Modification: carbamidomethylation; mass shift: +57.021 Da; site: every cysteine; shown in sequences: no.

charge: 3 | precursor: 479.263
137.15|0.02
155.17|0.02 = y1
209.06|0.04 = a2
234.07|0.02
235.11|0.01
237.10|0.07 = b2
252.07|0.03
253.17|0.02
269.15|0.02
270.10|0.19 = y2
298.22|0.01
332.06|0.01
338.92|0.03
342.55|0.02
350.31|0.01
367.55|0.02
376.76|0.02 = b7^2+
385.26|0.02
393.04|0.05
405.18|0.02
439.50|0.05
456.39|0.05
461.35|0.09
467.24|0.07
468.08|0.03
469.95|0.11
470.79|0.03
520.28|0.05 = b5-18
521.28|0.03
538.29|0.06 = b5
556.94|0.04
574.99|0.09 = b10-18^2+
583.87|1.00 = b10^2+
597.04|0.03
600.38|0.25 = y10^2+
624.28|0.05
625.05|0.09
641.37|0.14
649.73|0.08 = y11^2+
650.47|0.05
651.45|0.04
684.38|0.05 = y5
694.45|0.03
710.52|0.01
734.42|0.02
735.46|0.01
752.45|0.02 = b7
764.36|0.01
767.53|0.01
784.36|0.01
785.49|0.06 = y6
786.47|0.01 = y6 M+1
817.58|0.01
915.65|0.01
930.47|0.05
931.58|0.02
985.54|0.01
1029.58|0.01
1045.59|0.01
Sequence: HVLTSITYK[Label:13C(6)15N(2)]DDK[Label:13C(6)15N(2)]
Probability correct: 99%
Mods: a heavy SILAC label on K9 and a heavy SILAC label on K12
Intensity explained: 58%
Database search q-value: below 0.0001
Protein: Uncharacterized protein (NWMN_2356, A0A0H3KIQ0)
Location: 37-48
Taxon: Staphylococcus aureus
Precursor neutral mass: 1434.767 Da

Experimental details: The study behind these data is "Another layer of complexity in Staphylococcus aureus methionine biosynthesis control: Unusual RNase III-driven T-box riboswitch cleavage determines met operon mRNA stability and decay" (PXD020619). Sample from Staphylococcus aureus subsp. aureus str. Newman. Sample details: strain: Newman; material: cells; medium: chemically defined medium without methionine; treatment: methionine addition after methionine deprivation; dose: 10 mM methionine. For digestion, trypsin was used. Fragment tolerance: 0.5 m/z.